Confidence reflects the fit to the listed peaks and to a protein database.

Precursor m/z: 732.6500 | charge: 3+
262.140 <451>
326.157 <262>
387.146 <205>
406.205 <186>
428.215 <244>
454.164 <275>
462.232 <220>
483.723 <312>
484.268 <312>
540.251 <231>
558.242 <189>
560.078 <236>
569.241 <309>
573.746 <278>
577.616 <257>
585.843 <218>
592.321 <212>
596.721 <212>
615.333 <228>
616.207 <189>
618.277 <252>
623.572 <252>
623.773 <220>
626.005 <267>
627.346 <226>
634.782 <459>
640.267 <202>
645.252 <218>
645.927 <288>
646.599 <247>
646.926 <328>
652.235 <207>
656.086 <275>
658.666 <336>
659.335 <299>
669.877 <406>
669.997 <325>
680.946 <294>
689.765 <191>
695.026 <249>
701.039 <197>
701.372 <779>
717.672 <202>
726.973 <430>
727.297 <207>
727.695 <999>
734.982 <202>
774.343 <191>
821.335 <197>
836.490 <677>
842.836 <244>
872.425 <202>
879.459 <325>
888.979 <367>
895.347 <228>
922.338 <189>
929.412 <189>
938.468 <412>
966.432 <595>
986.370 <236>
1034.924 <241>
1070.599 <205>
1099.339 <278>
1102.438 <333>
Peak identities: 262.14 [y2] | 540.25 [y4] | 1102.44 [y8] | 842.84 [y13++] | 645.93 [y15+++] | 966.43 [b8] | 483.72 [b8++] | 634.78 [b10++] | 726.97 [parent-NH3+++]
Sequences that fit:
#1 FLNHSTEHQC[+71.0371]MQEFMDK: 90%
Molecular formula: C93H138N26O30S3 | Calculated monoisotopic mass: 2194.9234 Da | Precursor mass error: +2.2 ppm | Bonds covered: 7 of 16 | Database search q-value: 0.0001 | Taxon: Homo sapiens | Order not shown by the fragments: F1-L2, N3-H4, S5-H8, M11-E13, F14-M15, D16-K17

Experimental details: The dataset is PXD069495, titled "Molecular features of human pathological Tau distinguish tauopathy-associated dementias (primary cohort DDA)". Sample organism: Homo sapiens. Conditions of this sample: material: cerebral cortex; clinical group: Alzheimer disease; extract: sarkosyl-insoluble fraction. The protease here was trypsin. Mass spectrometer: timsTOF Pro.